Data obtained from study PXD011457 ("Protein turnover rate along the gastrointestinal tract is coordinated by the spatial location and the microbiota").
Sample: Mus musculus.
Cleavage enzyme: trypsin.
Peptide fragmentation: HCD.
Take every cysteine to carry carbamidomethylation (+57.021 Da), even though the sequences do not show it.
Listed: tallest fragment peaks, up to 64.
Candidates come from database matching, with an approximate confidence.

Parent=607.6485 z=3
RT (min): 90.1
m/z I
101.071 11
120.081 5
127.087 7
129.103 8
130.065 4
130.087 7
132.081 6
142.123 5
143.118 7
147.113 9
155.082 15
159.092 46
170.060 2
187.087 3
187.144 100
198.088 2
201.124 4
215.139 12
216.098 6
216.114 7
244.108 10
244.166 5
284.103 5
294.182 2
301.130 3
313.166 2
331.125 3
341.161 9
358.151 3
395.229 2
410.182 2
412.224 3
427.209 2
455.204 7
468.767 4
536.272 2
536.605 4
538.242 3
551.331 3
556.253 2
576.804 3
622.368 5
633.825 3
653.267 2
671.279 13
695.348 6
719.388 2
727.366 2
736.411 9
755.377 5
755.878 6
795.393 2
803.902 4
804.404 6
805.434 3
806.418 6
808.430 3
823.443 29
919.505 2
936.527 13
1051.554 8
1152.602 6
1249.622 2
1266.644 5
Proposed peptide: TLPGWNTDISNARTFK
Reliability: 0.99
PTMs: none
Calculated monoisotopic mass: 1819.9217 Da
Matched intensity: 85%
From protein: Adenylosuccinate synthetase isozyme 2 (Adss2, P46664)
Position in protein: 404-419
Protein's organism: Mus musculus
Marked peaks: 187.144 is a2 | 159.092 is W immonium | 823.443 is y7 | 155.082 is internal PG | 936.527 is y8 | 671.279 is internal PGWNTD | 215.139 is b2 | 244.108 is internal GW | 341.161 is internal PGW | 736.411 is y6 | 147.113 is y1 | 129.103 is y1-H2O | 1051.554 is y9 | 455.204 is internal PGWN | 130.087 is y1-NH3 | 127.087 is internal PG-CO | 216.114 is internal GW-CO | 216.098 is internal NT | 755.878 is y13^2 13C | 804.404 is y14^2 13C | 1152.602 is y10 | 806.418 is y7-NH3 | 120.081 is F immonium | 755.377 is y13^2 | 622.368 is y5 | 1266.644 is y11 | 468.767 is y8^2 | 803.902 is y14^2 | 201.124 is internal IS | 633.825 is y11^2 | 301.130 is internal WN | 576.804 is y10^2 | 412.224 is y7^2 | 551.331 is y4 | 805.434 is y7-H2O | 331.125 is internal NTD | 358.151 is internal GWN | 294.182 is y2 | 395.229 is y3 | 198.088 is internal NT-H2O | 536.272 is y14^3 | 795.393 is y14-NH3^2 | 556.253 is internal PGWNT | 919.505 is y8-NH3 | 1249.622 is y11-NH3 | 719.388 is y6-NH3